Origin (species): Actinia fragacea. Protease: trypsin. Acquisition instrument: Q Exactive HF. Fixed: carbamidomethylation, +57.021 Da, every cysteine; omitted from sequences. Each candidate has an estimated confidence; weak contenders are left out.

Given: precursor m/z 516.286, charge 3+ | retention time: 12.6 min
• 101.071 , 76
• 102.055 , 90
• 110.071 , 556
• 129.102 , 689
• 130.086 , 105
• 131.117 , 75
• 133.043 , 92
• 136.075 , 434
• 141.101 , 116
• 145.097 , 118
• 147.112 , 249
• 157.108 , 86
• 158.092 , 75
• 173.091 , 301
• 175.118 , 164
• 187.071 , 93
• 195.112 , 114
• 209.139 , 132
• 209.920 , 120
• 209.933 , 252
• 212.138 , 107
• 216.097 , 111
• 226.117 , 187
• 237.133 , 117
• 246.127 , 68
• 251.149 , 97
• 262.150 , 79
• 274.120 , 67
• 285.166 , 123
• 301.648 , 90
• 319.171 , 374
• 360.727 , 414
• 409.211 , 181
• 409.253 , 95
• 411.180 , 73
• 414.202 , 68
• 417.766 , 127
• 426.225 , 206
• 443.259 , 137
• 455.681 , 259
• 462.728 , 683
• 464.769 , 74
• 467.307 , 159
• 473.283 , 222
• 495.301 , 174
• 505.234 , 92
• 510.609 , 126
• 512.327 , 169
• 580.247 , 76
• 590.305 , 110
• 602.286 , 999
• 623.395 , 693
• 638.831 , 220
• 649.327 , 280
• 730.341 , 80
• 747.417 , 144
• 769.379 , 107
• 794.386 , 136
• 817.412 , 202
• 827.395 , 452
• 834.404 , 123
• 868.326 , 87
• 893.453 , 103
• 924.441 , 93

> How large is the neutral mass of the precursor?
The m/z less the proton mass (1.00728), all multiplied by 3, is 1545.836 Da.

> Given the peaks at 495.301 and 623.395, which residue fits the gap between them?
The gap is 128.094, which matches lysine (K), residue mass 128.095.

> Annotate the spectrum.
602.286 → y6
623.395 → b5
462.728 → y9++
827.395 → y8
360.727 → b6++
319.171 → y3
473.283 → b8++
226.117 → int(QP)
495.301 → b4
175.118 → y1
467.307 → a4
510.609 → precursor-NH3+++
285.166 → b2
195.112 → int(PP)
409.253 → b7++
924.441 → y9
187.071 → int(AD)
505.234 → y5
301.648 → y6++
157.108 → y1-H2O
730.341 → y7
262.150 → y2
101.071 → Imm-Q
158.092 → y1-NH3
464.769 → b8-NH3++
414.202 → y8++

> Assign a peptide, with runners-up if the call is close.
* RQPIKPPQPADGSR - secure

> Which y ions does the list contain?
y1, y2, y3, y5, y6, y7, y8 and y9.

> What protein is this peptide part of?
PDZ and LIM domain protein 5-like isoform X1 (LOC116308055, A0A6P8J2Q6, Actinia tenebrosa), residues 396 to 409.

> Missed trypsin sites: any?
Yes, 1: after R1.

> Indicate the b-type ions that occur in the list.
b2, b4, b5, b6, b7 and b8.